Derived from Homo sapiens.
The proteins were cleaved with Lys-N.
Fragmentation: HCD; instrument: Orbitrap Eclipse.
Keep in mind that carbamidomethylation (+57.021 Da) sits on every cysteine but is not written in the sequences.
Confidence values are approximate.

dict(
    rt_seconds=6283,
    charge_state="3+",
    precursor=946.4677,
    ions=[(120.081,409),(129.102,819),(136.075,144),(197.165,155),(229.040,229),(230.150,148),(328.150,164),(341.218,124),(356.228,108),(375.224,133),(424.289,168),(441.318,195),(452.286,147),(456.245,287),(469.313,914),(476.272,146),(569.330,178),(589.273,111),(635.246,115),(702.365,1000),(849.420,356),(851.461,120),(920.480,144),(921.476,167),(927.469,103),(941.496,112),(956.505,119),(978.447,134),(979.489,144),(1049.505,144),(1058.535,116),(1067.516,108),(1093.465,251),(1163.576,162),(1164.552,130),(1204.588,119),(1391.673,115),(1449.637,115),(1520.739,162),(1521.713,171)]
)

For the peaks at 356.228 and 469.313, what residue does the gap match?
The observed gap, 113.085, agrees with the residue mass of leucine or isoleucine (L/I), 113.084.

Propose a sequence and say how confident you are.
KNLIPFDQM[Oxidation]TIEDLNEAFPETKLD
Reliability: 0.99
Other possibilities: none

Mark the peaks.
[(120.081, "imm. F"), (230.150, "int. TK"), (328.150, "int. PET"), (341.218, "int. NLI"), (356.228, "b3"), (375.224, "y3"), (441.318, "a4"), (452.286, "b4-NH3"), (456.245, "int. PETK"), (469.313, "b4"), (476.272, "y4"), (569.330, "int. PETKL"), (635.246, "int. PFDQM[Oxidation]"), (702.365, "y6"), (849.420, "y7"), (920.480, "y8"), (921.476, "y8+i"), (956.505, "b8"), (1049.505, "y9"), (1163.576, "y10"), (1204.588, "b10"), (1391.673, "y12"), (1520.739, "y13")]

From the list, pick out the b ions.
b3, b4, b8 and b10.

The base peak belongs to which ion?
m/z 702.365 is y6: the last 6 residues (PETKLD), charge 1+.

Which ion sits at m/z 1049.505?
The ion at m/z 1049.505 is y9, corresponding to the last 9 residues (EAFPETKLD), charge 1+.